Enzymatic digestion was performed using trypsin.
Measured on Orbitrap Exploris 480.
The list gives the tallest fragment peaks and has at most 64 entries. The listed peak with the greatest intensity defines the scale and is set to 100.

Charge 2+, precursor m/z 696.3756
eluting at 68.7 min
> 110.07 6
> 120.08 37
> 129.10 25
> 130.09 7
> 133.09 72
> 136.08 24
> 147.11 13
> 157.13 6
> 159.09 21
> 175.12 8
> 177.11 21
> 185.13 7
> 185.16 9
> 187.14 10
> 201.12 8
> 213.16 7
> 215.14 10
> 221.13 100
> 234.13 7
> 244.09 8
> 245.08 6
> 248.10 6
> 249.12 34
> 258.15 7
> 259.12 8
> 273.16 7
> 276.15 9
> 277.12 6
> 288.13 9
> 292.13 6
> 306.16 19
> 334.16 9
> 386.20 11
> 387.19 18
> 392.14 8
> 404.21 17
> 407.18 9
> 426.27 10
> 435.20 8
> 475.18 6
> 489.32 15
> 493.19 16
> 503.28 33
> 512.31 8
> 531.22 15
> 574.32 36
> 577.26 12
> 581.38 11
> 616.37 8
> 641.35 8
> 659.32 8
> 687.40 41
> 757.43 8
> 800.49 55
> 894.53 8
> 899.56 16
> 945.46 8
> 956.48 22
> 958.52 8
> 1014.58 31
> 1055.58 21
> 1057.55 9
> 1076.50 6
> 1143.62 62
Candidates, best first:
- TFEDVLLAVQEK: 99%
Mods: none; Molecular formula: C63H102N14O21; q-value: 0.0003
Fragment ions: 147.11 y1 | 276.15 y2 | 404.21 y3 | 503.28 y4 | 574.32 y5 | 687.40 y6 | 800.49 y7 | 899.56 y8 | 1014.58 y9 | 1143.62 y10 | 249.12 b2 | 493.19 b4 | 129.10 y1-18 | 130.09 y1-17 | 258.15 y2-18 | 386.20 y3-18 | 387.19 y3-17 | 475.18 b4-18 | 221.13 a2 | 157.13 internal LA-28 | 185.13 internal LA | 185.16 internal VL-28 | 213.16 internal VL | 245.08 internal ED | 277.12 internal FE | 392.14 internal FED | 120.08 F immonium